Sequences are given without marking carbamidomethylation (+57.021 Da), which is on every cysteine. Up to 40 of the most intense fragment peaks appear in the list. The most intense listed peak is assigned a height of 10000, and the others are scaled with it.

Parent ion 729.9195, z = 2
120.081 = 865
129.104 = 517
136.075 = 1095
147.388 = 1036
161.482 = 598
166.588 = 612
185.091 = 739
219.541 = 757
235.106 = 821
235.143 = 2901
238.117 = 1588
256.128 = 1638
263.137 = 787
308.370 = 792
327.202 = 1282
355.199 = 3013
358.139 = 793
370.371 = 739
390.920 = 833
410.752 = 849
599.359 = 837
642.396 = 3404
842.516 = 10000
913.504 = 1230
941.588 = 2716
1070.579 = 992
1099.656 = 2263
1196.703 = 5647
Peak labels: {"642.396": "y6", "842.516": "y8 +LS", "941.588": "y9 +V", "1099.656": "y11 +SA", "1196.703": "y12 +P", "263.137": "b2 +YV", "235.143": "a2", "355.199": "int VPSA", "136.075": "imm Y"}
Best match: YVPSAVLSPLSGLR
Confidence in the match: 0.90
Lower-ranked matches: none
Modifications: none
Monoisotopic mass: 1457.8242 Da
Precursor error: +0.2 ppm
Intensity explained: 64%
Bond coverage: 5 of 13
Precursor neutral mass: 1457.824 Da

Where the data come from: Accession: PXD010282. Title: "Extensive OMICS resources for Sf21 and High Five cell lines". Organisms in this study: Spodoptera frugiperda and Trichoplusia ni. Sample details: strain: High Five; material: cells; extract: tryptic peptides, high pH reversed-phase prefractionated; method: MaxQuant Andromeda peak list, HCD FTMS. The protein sample was treated with trypsin for digestion. Note that fragments of known charge are reported as if singly charged.